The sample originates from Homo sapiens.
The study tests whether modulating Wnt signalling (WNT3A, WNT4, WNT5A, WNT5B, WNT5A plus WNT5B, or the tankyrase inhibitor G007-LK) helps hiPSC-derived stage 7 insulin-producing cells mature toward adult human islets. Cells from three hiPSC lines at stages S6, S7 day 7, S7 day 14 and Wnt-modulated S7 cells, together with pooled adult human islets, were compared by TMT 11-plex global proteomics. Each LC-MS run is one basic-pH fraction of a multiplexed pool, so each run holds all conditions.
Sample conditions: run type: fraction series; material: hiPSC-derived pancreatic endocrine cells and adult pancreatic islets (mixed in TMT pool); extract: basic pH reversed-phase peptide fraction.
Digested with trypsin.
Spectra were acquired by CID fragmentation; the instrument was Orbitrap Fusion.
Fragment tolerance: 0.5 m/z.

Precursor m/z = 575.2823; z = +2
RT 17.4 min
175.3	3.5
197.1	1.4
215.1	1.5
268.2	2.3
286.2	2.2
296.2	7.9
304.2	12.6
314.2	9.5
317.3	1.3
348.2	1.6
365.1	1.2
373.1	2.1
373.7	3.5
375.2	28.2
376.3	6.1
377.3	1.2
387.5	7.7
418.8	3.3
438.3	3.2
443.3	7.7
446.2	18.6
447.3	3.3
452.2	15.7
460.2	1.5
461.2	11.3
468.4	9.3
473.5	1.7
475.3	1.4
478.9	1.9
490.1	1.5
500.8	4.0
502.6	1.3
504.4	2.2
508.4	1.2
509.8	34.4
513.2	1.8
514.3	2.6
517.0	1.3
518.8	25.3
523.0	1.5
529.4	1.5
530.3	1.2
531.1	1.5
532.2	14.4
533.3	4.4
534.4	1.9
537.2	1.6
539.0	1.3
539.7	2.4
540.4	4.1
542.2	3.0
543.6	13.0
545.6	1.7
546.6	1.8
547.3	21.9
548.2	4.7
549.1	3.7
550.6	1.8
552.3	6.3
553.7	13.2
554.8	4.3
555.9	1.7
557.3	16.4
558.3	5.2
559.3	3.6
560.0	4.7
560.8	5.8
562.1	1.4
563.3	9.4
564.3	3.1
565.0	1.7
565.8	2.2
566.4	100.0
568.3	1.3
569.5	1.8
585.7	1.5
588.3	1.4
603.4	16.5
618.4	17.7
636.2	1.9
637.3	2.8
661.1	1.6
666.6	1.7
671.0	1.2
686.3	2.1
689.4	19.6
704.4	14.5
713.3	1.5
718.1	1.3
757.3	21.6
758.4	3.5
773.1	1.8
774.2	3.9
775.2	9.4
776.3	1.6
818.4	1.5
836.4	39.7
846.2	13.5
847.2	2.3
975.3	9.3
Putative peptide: [Acetyl]-ATVM[Oxidation]AATAAER, almost certain
Modifications: acetylation on the N-terminus and oxidation on M4; Elemental formula: C46H80N14O18S; Mass error: +0.4 ppm; Share of listed intensity explained: 65%; Protein: Protein rogdi homolog (ROGDI, Q9GZN7); Position in protein: 2-12; Species: Homo sapiens; Precursor neutral mass: 1148.550 Da; Residues the ladder does not order: none
Peak annotations:
- y1+, 175.3
- b3-H2O+, 296.2
- y2+, 304.2
- b3+, 314.2
- y3+, 375.2
- y3+ isotope, 376.3
- y8++, 418.8
- b4-H2O+, 443.3
- y4+, 446.2
- y4+ isotope, 447.3
- b4+, 461.2
- y9++, 468.4
- y10-H2O++, 509.8
- b5-H2O+, 514.3
- y10++, 518.8
- b5+, 532.2
- b5+ isotope, 533.3
- y5+, 547.3
- y5+ isotope, 548.2
- prec-H2O++, 566.4
- b6+, 603.4
- y6+, 618.4
- b7-H2O+, 686.3
- y7+, 689.4
- b7+, 704.4
- b8+, 775.2
- b8+ isotope, 776.3
- y8+, 836.4
- b10+, 975.3